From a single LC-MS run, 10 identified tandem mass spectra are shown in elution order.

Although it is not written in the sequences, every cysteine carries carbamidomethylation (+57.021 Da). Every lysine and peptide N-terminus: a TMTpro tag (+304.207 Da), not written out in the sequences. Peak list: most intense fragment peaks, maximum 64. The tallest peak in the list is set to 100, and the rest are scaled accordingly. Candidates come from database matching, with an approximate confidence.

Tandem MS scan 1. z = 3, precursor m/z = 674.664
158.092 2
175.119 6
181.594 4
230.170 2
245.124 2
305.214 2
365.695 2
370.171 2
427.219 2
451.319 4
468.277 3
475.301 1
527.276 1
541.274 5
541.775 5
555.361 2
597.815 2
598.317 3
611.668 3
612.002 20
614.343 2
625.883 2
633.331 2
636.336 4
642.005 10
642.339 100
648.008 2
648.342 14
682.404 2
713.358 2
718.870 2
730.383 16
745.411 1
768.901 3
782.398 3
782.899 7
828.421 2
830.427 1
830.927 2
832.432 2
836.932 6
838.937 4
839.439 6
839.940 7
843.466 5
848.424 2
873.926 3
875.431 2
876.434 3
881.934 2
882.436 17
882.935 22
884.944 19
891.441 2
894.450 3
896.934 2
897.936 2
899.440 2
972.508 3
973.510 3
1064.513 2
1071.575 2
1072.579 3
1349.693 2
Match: YCS[Phospho]RVEIPSGQVSR (prob. 99%)
Backbone bonds with an ion: 8 of 13
From protein: Xin actin-binding repeat-containing protein 1 (Xirp1, O70373)
Protein positions: 686-699
Stretches of unproven order: C2-S3, S9-S13
Explained peaks: y1-NH3 = 158.092, y1 = 175.119, y2-NH3 = 245.124, whole tag = 305.214, y7(2+) = 365.695, b4-H3PO4(2+) = 427.219, b1 = 468.277, b6-H3PO4(2+) = 541.274, b6-H3PO4(2+)+i = 541.775, b7-H3PO4(2+) = 597.815, y11(2+) = 614.343, y6 = 633.331, p-H3PO4(3+) = 642.005, y7-NH3 = 713.358, y7 = 730.383, b11-H3PO4(2+) = 782.398, y8 = 843.466, y9 = 972.508, y9+i = 973.510, y10 = 1071.575

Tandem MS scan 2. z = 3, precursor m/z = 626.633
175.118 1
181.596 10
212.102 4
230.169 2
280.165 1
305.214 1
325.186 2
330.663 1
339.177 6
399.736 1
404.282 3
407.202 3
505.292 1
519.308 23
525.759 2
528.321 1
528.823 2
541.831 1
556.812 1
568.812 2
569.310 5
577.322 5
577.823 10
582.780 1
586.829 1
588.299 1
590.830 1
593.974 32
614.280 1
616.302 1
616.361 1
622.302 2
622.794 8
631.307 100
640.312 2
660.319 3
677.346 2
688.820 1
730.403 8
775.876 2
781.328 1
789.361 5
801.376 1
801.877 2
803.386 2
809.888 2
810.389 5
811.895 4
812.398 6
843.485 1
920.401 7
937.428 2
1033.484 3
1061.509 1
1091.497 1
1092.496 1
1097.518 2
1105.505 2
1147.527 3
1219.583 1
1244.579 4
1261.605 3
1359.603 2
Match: VDPNLMENRYS[Phospho]R (prob. 99%)
Backbone bonds with an ion: 6 of 11
From protein: Platelet endothelial cell adhesion molecule (Pecam1, Q08481)
Protein positions: 708-719
Stretches of unproven order: M6-S11
Explained peaks: y1 = 175.118, int(PN) = 212.102, whole tag = 305.214, int(PNL) = 325.186, y5-H3PO4(2+) = 339.177, b1 = 404.282, y3-H3PO4 = 407.202, b2 = 519.308, y8-H3PO4(2+) = 525.759, y9-H3PO4(2+) = 582.780, p-H3PO4(3+) = 593.974, b3 = 616.361, y10-H3PO4(2+) = 631.307, y5-H3PO4 = 677.346, y11-H3PO4(2+) = 688.820, b4 = 730.403, b5 = 843.485, y7-H3PO4 = 937.428, y10-H3PO4 = 1261.605

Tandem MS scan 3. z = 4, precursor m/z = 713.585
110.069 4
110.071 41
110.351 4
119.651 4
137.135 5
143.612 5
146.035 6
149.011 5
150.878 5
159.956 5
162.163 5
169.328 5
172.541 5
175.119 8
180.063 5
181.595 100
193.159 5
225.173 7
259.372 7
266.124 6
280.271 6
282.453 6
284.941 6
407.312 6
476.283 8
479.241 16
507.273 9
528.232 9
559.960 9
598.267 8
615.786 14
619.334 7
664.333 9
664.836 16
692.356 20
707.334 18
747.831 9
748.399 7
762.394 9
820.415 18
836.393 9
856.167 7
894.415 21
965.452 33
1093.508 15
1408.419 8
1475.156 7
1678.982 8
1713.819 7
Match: SDS[Phospho]MIHLQEPVHQASDSETLSR (prob. 90%) or S[Phospho]DSMIHLQEPVHQASDSETLSR (prob. 5%)
The doubt is over which residue is modified.
Backbone bonds with an ion: 9 of 21
From protein: Zinc finger FYVE domain-containing protein 26 (Zfyve26, Q5DU37)
Protein positions: 1730-1751
Stretches of unproven order: S1-D2, S3-H6, L7-V11, S15-D16, S17-E18, T19-S21
Explained peaks for the leading candidate: imm H = 110.071, y1 = 175.119, int(HQ) = 266.124, y4 = 476.283, b6-H3PO4(2+) = 479.241, b2 = 507.273, b6(2+) = 528.232, y11(2+) = 615.786, b9-H3PO4(2+) = 664.333, y6 = 692.356, b4-H3PO4 = 707.334, b11-H3PO4(2+) = 762.394, b5-H3PO4 = 820.415, y8 = 894.415, y9 = 965.452, y10 = 1093.508

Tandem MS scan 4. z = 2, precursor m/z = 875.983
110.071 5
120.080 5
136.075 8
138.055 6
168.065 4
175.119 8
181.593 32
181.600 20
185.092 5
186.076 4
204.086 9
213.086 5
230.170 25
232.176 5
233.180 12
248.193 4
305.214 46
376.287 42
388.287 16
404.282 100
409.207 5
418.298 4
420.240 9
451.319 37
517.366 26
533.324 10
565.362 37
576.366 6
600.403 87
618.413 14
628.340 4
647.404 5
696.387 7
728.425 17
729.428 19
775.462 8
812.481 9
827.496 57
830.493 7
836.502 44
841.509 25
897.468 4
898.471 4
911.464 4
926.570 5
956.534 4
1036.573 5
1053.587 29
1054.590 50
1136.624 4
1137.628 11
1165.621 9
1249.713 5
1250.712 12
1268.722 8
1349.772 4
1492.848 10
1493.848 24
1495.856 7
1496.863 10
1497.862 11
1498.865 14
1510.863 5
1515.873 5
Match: VLT[Phospho]PDLYNK (prob. 99%)
Backbone bonds with an ion: 8 of 8
From protein: Creatine kinase M-type (Ckm, P07310)
Protein positions: 33-41
Stretches of unproven order: none
Explained peaks: imm Y = 136.075, int(PD-CO) = 185.092, int(PD) = 213.086, whole tag = 305.214, a1 = 376.287, b1 = 404.282, y1 = 451.319, b2 = 517.366, y2 = 565.362, b3-H3PO4 = 600.403, y3 = 728.425, b5-H3PO4 = 812.481, y4 = 841.509, y5 = 956.534, y6 = 1053.587, y7-H3PO4 = 1136.624, y8-H3PO4 = 1249.713

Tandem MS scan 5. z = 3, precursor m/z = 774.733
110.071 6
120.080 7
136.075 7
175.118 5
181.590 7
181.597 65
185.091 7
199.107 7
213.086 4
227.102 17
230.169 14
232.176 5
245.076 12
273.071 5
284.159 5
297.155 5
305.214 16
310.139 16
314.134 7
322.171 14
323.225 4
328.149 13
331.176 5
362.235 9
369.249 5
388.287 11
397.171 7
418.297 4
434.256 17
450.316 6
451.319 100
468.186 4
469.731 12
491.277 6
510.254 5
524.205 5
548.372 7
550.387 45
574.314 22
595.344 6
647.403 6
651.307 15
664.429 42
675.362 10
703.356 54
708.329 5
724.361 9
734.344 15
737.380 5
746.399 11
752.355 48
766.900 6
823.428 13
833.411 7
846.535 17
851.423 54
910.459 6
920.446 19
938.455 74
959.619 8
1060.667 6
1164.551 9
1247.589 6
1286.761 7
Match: EGCTVSPETIS[Phospho]LNVK (prob. 98%)
Backbone bonds with an ion: 10 of 14
Stretches of unproven order: P7-E8, T9-L12
Explained peaks: int(SP) = 185.091, int(PE-CO) = 199.107, int(PE) = 227.102, int(VSP) = 284.159, whole tag = 305.214, int(PET-H2O) = 310.139, int(SPE) = 314.134, int(PET) = 328.149, b1 = 434.256, y1 = 451.319, b2 = 491.277, y2 = 550.387, y3-NH3 = 647.403, b3 = 651.307, y3 = 664.429, a4 = 724.361, b4-H2O = 734.344, b4 = 752.355, a5 = 823.428, b5-H2O = 833.411, y5-H3PO4 = 846.535, b5 = 851.423, a6 = 910.459, b6-H2O = 920.446, b6 = 938.455, y6-H3PO4 = 959.619, y7-H3PO4 = 1060.667, b8 = 1164.551, b9-H2O = 1247.589, y9-H3PO4 = 1286.761

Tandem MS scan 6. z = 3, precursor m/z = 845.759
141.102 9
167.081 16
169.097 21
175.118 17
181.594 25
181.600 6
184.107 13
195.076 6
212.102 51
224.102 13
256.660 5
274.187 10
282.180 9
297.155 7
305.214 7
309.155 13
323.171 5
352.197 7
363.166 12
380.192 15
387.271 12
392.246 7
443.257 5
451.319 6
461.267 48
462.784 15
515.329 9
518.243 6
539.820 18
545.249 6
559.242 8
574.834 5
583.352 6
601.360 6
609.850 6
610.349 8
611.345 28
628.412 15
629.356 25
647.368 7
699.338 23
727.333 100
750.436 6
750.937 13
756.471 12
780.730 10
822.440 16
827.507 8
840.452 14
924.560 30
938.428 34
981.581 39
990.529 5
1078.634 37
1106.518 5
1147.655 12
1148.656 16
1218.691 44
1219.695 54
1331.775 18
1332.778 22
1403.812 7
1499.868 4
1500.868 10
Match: SS[Phospho]PAPNPALAS[Phospho]PGPAQLQLVR (prob. 98%)
Backbone bonds with an ion: 15 of 20
From protein: KN motif and ankyrin repeat domain-containing protein 3 (Kank3, Q9Z1P7)
Protein positions: 166-186
Stretches of unproven order: P3-A4, P5-N6, P7-A8, L9-S11
Explained peaks: int(PA-CO) = 141.102, int(PA) = 169.097, y1 = 175.118, int(PN-CO) = 184.107, int(PN) = 212.102, y2 = 274.187, int(PAL) = 282.180, int(PAQ) = 297.155, whole tag = 305.214, int(PNP) = 309.155, int(PGPA) = 323.171, int(PAPN) = 380.192, y3 = 387.271, b1 = 392.246, b2-H3PO4 = 461.267, y8(2+) = 462.784, y4 = 515.329, y10(2+) = 539.820, b2 = 559.242, y12-H3PO4(2+) = 609.850, y12-H3PO4(2+)+i = 610.349, y5 = 628.412, b4-H3PO4 = 629.356, a4 = 699.338, b4 = 727.333, y15-H3PO4(2+) = 750.436, y6 = 756.471, y7 = 827.507, b6-H3PO4 = 840.452, y8 = 924.560, b6 = 938.428, y9 = 981.581, y10 = 1078.634, b8 = 1106.518, y11-H3PO4 = 1147.655, y11-H3PO4+i = 1148.656, y12-H3PO4 = 1218.691, y12-H3PO4+i = 1219.695, y13-H3PO4 = 1331.775, y13-H3PO4+i = 1332.778, y15-H3PO4 = 1499.868

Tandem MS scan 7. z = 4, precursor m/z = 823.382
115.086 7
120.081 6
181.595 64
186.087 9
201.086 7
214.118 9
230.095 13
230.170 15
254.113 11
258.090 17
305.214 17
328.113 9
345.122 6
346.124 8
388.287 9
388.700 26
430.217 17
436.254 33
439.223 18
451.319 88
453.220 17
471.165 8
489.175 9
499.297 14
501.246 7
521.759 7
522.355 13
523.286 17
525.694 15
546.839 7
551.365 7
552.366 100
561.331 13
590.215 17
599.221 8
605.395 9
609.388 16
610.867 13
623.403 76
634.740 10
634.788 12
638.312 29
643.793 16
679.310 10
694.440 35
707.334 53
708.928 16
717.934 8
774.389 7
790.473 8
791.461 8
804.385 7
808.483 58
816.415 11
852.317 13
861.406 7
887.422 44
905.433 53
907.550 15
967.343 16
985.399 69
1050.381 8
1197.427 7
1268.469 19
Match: MSDS[Phospho]PTPCSGSSFEDTEALVNAATK (prob. 98%)
Backbone bonds with an ion: 9 of 24
From protein: Transforming acidic coiled-coil-containing protein 2 (Tacc2, Q9JJG0)
Protein positions: 768-792
Stretches of unproven order: S4-L19
Explained peaks: imm F = 120.081, int(NA) = 186.087, int(EA) = 201.086, int(VN) = 214.118, int(PC-CO) = 230.095, int(PC) = 258.090, whole tag = 305.214, int(EDT-H2O) = 328.113, int(PCS) = 345.122, int(EDT) = 346.124, b1 = 436.254, y1 = 451.319, int(PCSGS) = 489.175, b2 = 523.286, y2 = 552.366, y3-H2O = 605.395, y3 = 623.403, b3 = 638.312, y4 = 694.440, b4-H3PO4 = 707.334, y5-H2O = 790.473, y5-NH3 = 791.461, b5-H3PO4 = 804.385, y5 = 808.483, b6-H3PO4 = 905.433, y6 = 907.550, b6-H2O = 985.399

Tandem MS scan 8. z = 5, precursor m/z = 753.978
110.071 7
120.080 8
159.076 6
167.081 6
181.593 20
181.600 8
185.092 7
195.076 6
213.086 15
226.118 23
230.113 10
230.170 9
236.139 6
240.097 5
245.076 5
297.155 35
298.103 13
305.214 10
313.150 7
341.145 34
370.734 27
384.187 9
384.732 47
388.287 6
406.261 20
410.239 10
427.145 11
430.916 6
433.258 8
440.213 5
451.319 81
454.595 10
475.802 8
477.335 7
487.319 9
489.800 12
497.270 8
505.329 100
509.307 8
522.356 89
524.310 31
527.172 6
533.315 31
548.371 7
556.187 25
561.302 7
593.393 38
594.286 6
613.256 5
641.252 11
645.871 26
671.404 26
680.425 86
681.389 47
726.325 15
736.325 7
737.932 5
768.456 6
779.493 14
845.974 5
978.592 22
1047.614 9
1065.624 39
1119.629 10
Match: TVPS[Phospho]PPISPQALVEGENDEQSSPDQVSAAK (prob. 90%)
Backbone bonds with an ion: 8 of 29
From protein: E3 ubiquitin-protein ligase UBR4 (Ubr4, A2AN08)
Protein positions: 205-234
Stretches of unproven order: P3-S22, P23-Q25
Explained peaks: int(SA) = 159.076, int(SP-H2O) = 167.081, int(SP) = 185.092, int(PD) = 213.086, int(PQ) = 226.118, int(SAA) = 230.113, int(DE) = 245.076, int(PQA) = 297.155, whole tag = 305.214, int(SPQ) = 313.150, int(PDQ) = 341.145, int(SPQA) = 384.187, b1 = 406.261, int(PQAL) = 410.239, int(PDQV) = 440.213, y1 = 451.319, a2 = 477.335, b2-H2O = 487.319, b2 = 505.329, int(PQALV) = 509.307, y2 = 522.356, y3 = 593.393, b4-H3PO4 = 671.404, y4 = 680.425, b5-H3PO4 = 768.456, y5 = 779.493, b7-H3PO4 = 978.592, b8-H3PO4 = 1065.624, y8 = 1119.629

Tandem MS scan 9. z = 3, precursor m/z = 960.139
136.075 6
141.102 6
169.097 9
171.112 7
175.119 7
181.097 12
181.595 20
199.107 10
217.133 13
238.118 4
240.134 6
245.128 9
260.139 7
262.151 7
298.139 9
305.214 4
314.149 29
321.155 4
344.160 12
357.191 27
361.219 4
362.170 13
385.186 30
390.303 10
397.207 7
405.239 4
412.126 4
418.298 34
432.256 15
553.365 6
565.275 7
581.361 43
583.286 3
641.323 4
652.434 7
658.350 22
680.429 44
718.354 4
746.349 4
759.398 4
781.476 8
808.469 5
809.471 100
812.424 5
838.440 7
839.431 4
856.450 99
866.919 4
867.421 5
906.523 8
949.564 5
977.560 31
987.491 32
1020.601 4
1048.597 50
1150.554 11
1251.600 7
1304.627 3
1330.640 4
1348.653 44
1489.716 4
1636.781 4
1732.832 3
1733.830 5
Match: LYVEPAAPFS[Phospho]APTYMPTPEAVSR (prob. 99%)
Backbone bonds with an ion: 18 of 22
From protein: Titin (Ttn, A2ASS6)
Protein positions: 1381-1403
Stretches of unproven order: P8-A11, P18-E19
Explained peaks: imm Y = 136.075, int(PA-CO) = 141.102, int(PA) = 169.097, int(AV) = 171.112, y1 = 175.119, int(PT-H2O) = 181.097, int(PT) = 199.107, int(PF-CO) = 217.133, int(PAA) = 240.134, int(PF) = 245.128, y2 = 262.151, int(EPA) = 298.139, whole tag = 305.214, int(PTY-H2O) = 344.160, y3 = 361.219, int(PTY) = 362.170, a1 = 390.303, int(VEPA) = 397.207, int(PFS[Phospho]) = 412.126, b1 = 418.298, y4 = 432.256, a2 = 553.365, b2 = 581.361, y6-NH3 = 641.323, a3 = 652.434, y6 = 658.350, b3 = 680.429, y7 = 759.398, a4 = 781.476, b4 = 809.471, y8-H2O = 838.440, y8-NH3 = 839.431, y8 = 856.450, y16-H3PO4(2+) = 866.919, y16-H3PO4(2+)+i = 867.421, b5 = 906.523, a6 = 949.564, b6 = 977.560, y9 = 987.491, a7 = 1020.601, b7 = 1048.597, y10 = 1150.554, y11 = 1251.600, y12-H2O = 1330.640, y12 = 1348.653, y16-H3PO4 = 1732.832, y16-H3PO4+i = 1733.830

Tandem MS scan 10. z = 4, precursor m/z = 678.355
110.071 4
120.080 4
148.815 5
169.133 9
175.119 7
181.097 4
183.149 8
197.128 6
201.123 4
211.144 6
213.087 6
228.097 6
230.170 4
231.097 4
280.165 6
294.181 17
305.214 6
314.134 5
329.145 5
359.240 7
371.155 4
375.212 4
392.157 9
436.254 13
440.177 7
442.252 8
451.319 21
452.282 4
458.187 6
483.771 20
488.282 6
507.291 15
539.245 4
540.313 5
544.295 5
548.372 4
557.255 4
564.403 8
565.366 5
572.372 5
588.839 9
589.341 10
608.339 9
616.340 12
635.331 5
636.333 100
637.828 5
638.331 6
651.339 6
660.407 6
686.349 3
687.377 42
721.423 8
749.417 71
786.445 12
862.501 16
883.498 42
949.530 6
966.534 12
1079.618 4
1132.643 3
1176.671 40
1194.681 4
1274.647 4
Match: MAEILSGTETVPLT[Phospho]PVAQEALR (prob. 99%)
Backbone bonds with an ion: 14 of 21
From protein: Titin (Ttn, A2ASS6)
Protein positions: 33703-33724
Stretches of unproven order: G7-V11, P12-T14, A20-L21
Explained peaks: int(VP-CO) = 169.133, y1 = 175.119, int(PL-CO) = 183.149, int(VP) = 197.128, int(LS) = 201.123, int(PL) = 211.144, int(TE-H2O) = 213.087, int(TE) = 231.097, whole tag = 305.214, int(AQE) = 329.145, y3 = 359.240, int(PLT[Phospho]) = 392.157, b1 = 436.254, y8(2+) = 442.252, y9-H3PO4(2+) = 483.771, y4 = 488.282, b2 = 507.291, y10-H3PO4(2+) = 540.313, y11-H3PO4(2+) = 588.839, y11-H3PO4(2+)+i = 589.341, a3 = 608.339, y5 = 616.340, b3 = 636.333, y11(2+) = 637.828, y11(2+)+i = 638.331, y6 = 687.377, a4 = 721.423, b4 = 749.417, y7 = 786.445, b5 = 862.501, y8 = 883.498, b6 = 949.530, y9-H3PO4 = 966.534, y10-H3PO4 = 1079.618, y11-H3PO4 = 1176.671, y11 = 1274.647

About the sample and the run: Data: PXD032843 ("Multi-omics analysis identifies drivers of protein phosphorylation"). The origin of the sample is Mus musculus. Sample conditions: strain: Collaborative Cross strains (mixed in multiplex); material: heart; treatment: fasted 6 hours; extract: Fe-NTA phosphopeptide enrichment; multiplexed samples: male and female mice of 58 Collaborative Cross strains plus pooled reference. Protein digestion was performed with trypsin. The spectra were recorded with HCD fragmentation.